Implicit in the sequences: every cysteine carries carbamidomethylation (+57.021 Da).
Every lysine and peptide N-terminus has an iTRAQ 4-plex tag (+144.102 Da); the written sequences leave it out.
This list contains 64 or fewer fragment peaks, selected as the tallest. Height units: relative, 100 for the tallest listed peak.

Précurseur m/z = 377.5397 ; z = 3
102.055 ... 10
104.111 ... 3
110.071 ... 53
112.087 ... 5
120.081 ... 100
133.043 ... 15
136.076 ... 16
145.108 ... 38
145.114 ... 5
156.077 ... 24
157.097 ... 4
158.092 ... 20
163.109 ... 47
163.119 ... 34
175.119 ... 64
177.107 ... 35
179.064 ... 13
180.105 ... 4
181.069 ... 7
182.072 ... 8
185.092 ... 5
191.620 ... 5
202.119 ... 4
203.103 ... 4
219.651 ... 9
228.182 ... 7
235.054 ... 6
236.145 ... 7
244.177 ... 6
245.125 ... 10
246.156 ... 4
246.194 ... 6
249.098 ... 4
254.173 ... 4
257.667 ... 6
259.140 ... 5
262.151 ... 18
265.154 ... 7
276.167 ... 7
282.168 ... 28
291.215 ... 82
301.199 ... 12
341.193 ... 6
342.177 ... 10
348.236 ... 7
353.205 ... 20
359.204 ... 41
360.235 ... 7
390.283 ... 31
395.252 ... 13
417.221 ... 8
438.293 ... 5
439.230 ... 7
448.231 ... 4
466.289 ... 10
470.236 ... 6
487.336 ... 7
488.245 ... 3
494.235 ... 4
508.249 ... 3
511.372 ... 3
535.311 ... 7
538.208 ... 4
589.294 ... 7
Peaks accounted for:
102.055  immonium E
110.071  immonium H
112.087  immonium R-17
120.081  immonium F
145.108  intact tag
157.097  internal PS-28
158.092  y1-17
175.119  y1
180.105  y3^2
185.092  internal PS
245.125  y2-17
254.173  a1
262.151  y2
282.168  b1
341.193  y3-18
342.177  y3-17
359.204  y3
395.252  b2
470.236  y4-18
488.245  y4
589.294  y5
First choice: HLFTEPSR
How sure: 0.99
Formula: C48[13C]3H79N14[15N]O14
Theoretical neutral mass: 1129.6002 Da
Error: -2.6 ppm
Share of listed intensity explained: 47%
Bonds covered: 7 of 7
Neutral mass: 1129.597 Da
Stretches of unproven order: none

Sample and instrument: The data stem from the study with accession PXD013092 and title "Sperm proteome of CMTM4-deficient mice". The sample was prepared from Mus musculus. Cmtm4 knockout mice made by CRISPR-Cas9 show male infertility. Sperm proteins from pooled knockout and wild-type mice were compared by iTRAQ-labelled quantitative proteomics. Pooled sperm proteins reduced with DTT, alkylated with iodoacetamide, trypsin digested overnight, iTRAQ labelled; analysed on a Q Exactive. Sample details: material: sperm; itraq mix: Cmtm4 knockout and wild type. Cleavage enzyme: trypsin. Data were collected on Q Exactive.